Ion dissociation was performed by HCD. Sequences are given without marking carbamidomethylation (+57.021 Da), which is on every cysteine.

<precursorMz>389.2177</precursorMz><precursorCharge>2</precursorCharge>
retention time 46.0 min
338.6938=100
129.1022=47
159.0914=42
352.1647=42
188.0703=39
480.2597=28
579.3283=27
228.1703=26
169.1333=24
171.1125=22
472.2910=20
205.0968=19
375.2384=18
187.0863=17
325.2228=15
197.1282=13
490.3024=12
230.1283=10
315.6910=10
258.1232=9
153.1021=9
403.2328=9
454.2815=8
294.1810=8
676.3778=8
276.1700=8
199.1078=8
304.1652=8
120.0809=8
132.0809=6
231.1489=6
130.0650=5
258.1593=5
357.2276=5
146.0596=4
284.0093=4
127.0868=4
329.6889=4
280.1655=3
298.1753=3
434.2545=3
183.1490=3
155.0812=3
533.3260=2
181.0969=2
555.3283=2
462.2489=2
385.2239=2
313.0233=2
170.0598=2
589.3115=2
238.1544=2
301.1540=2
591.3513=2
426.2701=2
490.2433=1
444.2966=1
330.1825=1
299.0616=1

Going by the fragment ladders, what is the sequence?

Neutral mass 776.421 Da (precursor m/z 389.2177, 2+).

y series read C-terminus first; origin at water plus a proton (19.018):
y1 205.0968: +186.0790 = W
y2 352.1647: +147.0679 = F
y3 480.2597: +128.0950 = K
y4 579.3283: +99.0686 = V
y5 676.3778: +97.0495 = P
From: last y ion; to: whole peptide (MH+); difference: 101.05 = T

b-ion series, N-terminus onward, starting at 1.007 (a proton):
b2 199.1078: +198.1005 = perhaps P + T (order unknown)
b3 298.1753: +99.0675 = V
b4 426.2701: +128.0948 = K
From the last b ion to the whole peptide (MH+ - H2O): 333.15 = perhaps F + W (order unknown)

The peptide that matches is TPVKFW, with a calculated mass of 776.422 Da.

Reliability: secure, 98%
Fragment assignments: 205.0968 [y1 +W] | 352.1647 [y2 +F] | 480.2597 [y3 +K] | 579.3283 [y4 +V] | 676.3778 [y5 +P] | 338.6938 [y5 2+] | 199.1078 [b2 +TP] | 298.1753 [b3 +V] | 426.2701 [b4 +K] | 187.0863 [y1-H2O] | 462.2489 [y3-H2O] | 330.1825 [y5-NH3 2+] | 181.0969 [b2-H2O] | 280.1655 [b3-H2O] | 555.3283 [b5-H2O] | 171.1125 [a2] | 169.1333 [internal-PV-CO] | 197.1282 [internal-PV] | 228.1703 [internal-VK] | 276.1700 [internal-KF] | 325.2228 [internal-PVK] | 375.2384 [internal-VKF] | 472.2910 [internal-PVKF] | 120.0809 [F immonium] | 159.0914 [W immonium]